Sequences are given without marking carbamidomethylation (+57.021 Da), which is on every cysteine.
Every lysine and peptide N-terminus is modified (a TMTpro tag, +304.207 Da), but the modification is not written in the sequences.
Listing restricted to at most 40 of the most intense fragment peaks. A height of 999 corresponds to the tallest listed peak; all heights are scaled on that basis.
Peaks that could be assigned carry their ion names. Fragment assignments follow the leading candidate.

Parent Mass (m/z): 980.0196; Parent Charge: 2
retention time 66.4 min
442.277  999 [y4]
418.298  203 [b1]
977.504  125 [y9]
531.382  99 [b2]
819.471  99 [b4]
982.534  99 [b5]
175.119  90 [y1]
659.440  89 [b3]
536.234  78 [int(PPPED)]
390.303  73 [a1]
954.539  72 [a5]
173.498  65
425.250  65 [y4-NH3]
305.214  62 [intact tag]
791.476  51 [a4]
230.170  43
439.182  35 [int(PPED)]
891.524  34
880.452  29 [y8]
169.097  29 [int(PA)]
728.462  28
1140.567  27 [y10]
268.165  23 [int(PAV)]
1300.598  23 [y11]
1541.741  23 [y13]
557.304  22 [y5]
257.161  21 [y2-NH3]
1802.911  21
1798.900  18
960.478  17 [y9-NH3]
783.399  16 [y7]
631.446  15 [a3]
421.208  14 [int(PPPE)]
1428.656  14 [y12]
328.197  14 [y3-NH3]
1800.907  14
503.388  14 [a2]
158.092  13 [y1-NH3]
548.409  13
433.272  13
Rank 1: LLQCYPPPEDPAVR [99%]
Mods: only the fixed ones | Elemental formula: C82[13C]7H140N20[15N]2O25S | Source protein: AP-2 complex subunit alpha (Ap2a2, Q66HM2)

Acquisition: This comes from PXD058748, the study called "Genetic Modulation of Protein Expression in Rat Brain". The origin of the sample is Rattus norvegicus. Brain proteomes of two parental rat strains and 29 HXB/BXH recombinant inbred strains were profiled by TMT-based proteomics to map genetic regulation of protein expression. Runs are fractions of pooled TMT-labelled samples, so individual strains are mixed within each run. The peptides result from digestion with trypsin. The instrument in this experiment was Orbitrap Fusion; ions were fragmented by HCD.